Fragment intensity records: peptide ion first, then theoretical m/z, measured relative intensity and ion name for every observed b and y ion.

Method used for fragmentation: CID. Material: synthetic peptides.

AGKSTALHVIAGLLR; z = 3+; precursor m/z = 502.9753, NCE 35
383.7140 : 1.00 = b8++
642.4297 : 0.86 = y6+
433.2481 : 0.68 = b9++
529.3456 : 0.45 = y5+
741.4981 : 0.38 = y7+
625.8826 : 0.32 = y12++
458.3085 : 0.31 = y4+
629.3617 : 0.23 = b7+
489.7902 : 0.22 = b10++
439.7822 : 0.19 = y8++
525.3087 : 0.17 = b11++
582.3666 : 0.12 = y11++
766.4206 : 0.09 = b8+
610.3615 : 0.05 = b13++
689.9301 : 0.05 = y13++
516.2776 : 0.05 = b6+
344.1928 : 0.03 = b4+
666.9036 : 0.03 = b14++
878.5571 : 0.03 = y8+
531.8428 : 0.03 = y10++
401.2871 : 0.02 = y3+
257.1608 : 0.02 = b3+
175.1190 : 0.02 = y1+
553.8195 : 0.02 = b12++
371.2527 : 0.02 = y7++
865.4890 : 0.02 = b9+
445.2405 : 0.01 = b5+
288.2030 : 0.01 = y2+
496.3242 : 0.01 = y9++
718.4408 : 0.01 = y14++
321.7185 : 0.01 = y6++
223.1239 : 0.01 = b5++
1062.6782 : 0.01 = y10+
315.1845 : 0.01 = b7++
991.6411 : 0.01 = y9+
978.5731 : 0.01 = b10+
265.1765 : 0.01 = y5++
1219.7157 : 0.01 = b13+
1106.6317 : 0.01 = b12+
1049.6102 : 0.01 = b11+
201.1472 : 0.01 = y3++

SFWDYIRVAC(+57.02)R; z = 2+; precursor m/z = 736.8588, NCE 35
469.2555 : 1.00 = y7++
505.2551 : 0.14 = y4+
968.4625 : 0.08 = b7+
1298.5986 : 0.08 = b10+
619.8086 : 0.07 = y9++
406.1867 : 0.07 = y3+
526.7689 : 0.07 = y8++
1138.5680 : 0.07 = b9+
536.2140 : 0.05 = b4+
693.3428 : 0.05 = y10++
699.2773 : 0.04 = b5+
1067.5309 : 0.04 = b8+
335.1496 : 0.02 = y2+
661.3563 : 0.02 = y5+
812.3614 : 0.02 = b6+
421.1870 : 0.01 = b3+
235.1077 : 0.01 = b2+
331.1818 : 0.01 = y5++
1052.5305 : 0.01 = y8+
774.4403 : 0.01 = y6+
387.7238 : 0.01 = y6++
937.5037 : 0.01 = y7+
534.2691 : 0.01 = b8++
484.7349 : 0.01 = b7++
1238.6099 : 0.01 = y9+

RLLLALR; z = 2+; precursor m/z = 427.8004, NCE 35
680.4818 : 1.00 = b6+
567.3977 : 0.70 = b5+
175.1190 : 0.70 = y1+
698.4923 : 0.60 = y6+
585.4083 : 0.44 = y5+
496.3606 : 0.20 = b4+
472.3242 : 0.11 = y4+
359.2401 : 0.08 = y3+
383.2765 : 0.08 = b3+
349.7498 : 0.06 = y6++
270.1924 : 0.04 = b2+
288.2030 : 0.03 = y2+
284.2025 : 0.01 = b5++
293.2078 : 0.01 = y5++
248.6839 : 0.01 = b4++

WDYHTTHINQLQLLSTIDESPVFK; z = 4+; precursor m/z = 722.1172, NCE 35
821.4039 : 1.00 = y7+
825.9048 : 0.58 = b13++
882.4468 : 0.50 = b14++
804.3311 : 0.49 = b6+
706.3770 : 0.36 = y6+
490.3024 : 0.33 = y4+
705.3335 : 0.31 = b11++
913.7853 : 0.30 = b23+++
925.9628 : 0.26 = b15++
577.3344 : 0.23 = y5+
934.4880 : 0.23 = y8+
916.4937 : 0.22 = y16++
769.3628 : 0.20 = b12++
588.6337 : 0.19 = b14+++
973.0356 : 0.19 = y17++
976.4867 : 0.18 = b16++
703.2834 : 0.15 = b5+
1122.5677 : 0.13 = y10+
550.9390 : 0.12 = b13+++
617.6443 : 0.11 = b15+++
648.7914 : 0.11 = b10++
561.7875 : 0.10 = y10++
465.1768 : 0.10 = b3+
900.4607 : 0.10 = y23+++
651.3269 : 0.10 = b16+++
513.2443 : 0.08 = b12+++
674.8716 : 0.07 = y12++
1090.5422 : 0.07 = b18++
618.3295 : 0.06 = y11++
1296.5756 : 0.06 = b10+
1296.6401 : 0.06 = b22++
795.4429 : 0.06 = y14++
941.3900 : 0.06 = b7+
1035.5356 : 0.06 = y9+
467.7477 : 0.06 = y8++
1142.6128 : 0.05 = y20++
518.2715 : 0.05 = y9++
411.2056 : 0.04 = y7++
584.7621 : 0.04 = b9++
294.1812 : 0.04 = y2+
471.1987 : 0.04 = b7++
727.3639 : 0.04 = b18+++
864.7625 : 0.03 = b22+++
1041.5652 : 0.03 = y18++
390.1772 : 0.02 = b9+++
602.2358 : 0.02 = b4+
527.7407 : 0.02 = b8++
314.4682 : 0.02 = b7+++
432.8634 : 0.02 = b10+++
302.1135 : 0.02 = b2+
1198.5795 : 0.02 = b20++
1168.5171 : 0.01 = b9+
1155.0635 : 0.01 = b19++
289.1708 : 0.01 = y5++
470.5581 : 0.01 = b11+++
1348.7358 : 0.01 = y12+
352.1454 : 0.01 = b5++
352.1629 : 0.01 = b8+++
393.2496 : 0.01 = y3+
1054.4741 : 0.01 = b8+
1292.6740 : 0.01 = y22++
1589.8785 : 0.01 = y14+
728.3951 : 0.01 = y19+++
1537.7183 : 0.01 = b12+
1247.1058 : 0.01 = b21++

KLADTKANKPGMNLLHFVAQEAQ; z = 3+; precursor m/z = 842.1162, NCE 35
1189.6361 : 1.00 = b22++
990.0484 : 0.52 = b18++
1154.1176 : 0.42 = b21++
1089.5962 : 0.38 = b20++
1025.5669 : 0.36 = b19++
1155.6157 : 0.24 = y10+
1049.0491 : 0.19 = y19++
940.5142 : 0.18 = b17++
1142.0812 : 0.16 = y21++
866.9800 : 0.15 = b16++
798.4505 : 0.15 = b15++
1198.6232 : 0.10 = y22++
685.3665 : 0.07 = b13++
428.2504 : 0.07 = b4+
741.9085 : 0.06 = b14++
929.4476 : 0.06 = y8+
329.2001 : 0.05 = b6++
970.5680 : 0.05 = b9+
792.3887 : 0.04 = y7+
777.8903 : 0.04 = y14++
546.2518 : 0.04 = y5+
1106.5626 : 0.04 = y20++
1042.5316 : 0.04 = y9+
934.4778 : 0.03 = y17++
998.5253 : 0.03 = y18++
728.4301 : 0.03 = b7+
628.3450 : 0.03 = b12++
657.3930 : 0.03 = b6+
1124.6422 : 0.03 = b11+
1067.6207 : 0.02 = b10+
485.7876 : 0.02 = b9++
475.2147 : 0.02 = y4+
729.3639 : 0.02 = y13++
645.3203 : 0.02 = y6+
529.2980 : 0.02 = b5+
578.3115 : 0.02 = y10++
347.1561 : 0.01 = y3+
898.9592 : 0.01 = y16++
1554.7733 : 0.01 = y14+
313.2234 : 0.01 = b3+
562.8248 : 0.01 = b11++
1269.6586 : 0.01 = y11+
635.3329 : 0.01 = y11++
1255.6827 : 0.01 = b12+
242.1863 : 0.01 = b2+
534.3140 : 0.01 = b10++
1595.8938 : 0.01 = b15+
465.2274 : 0.01 = y8++
1400.6991 : 0.01 = y12+
1880.0211 : 0.01 = b17+
1482.8097 : 0.01 = b14+
842.4730 : 0.01 = b8+
265.1526 : 0.01 = b5++
1457.7206 : 0.01 = y13+
1369.7256 : 0.01 = b13+
1732.9526 : 0.01 = b16+
1682.8683 : 0.01 = y15+
1867.9484 : 0.01 = y17+
1796.9113 : 0.01 = y16+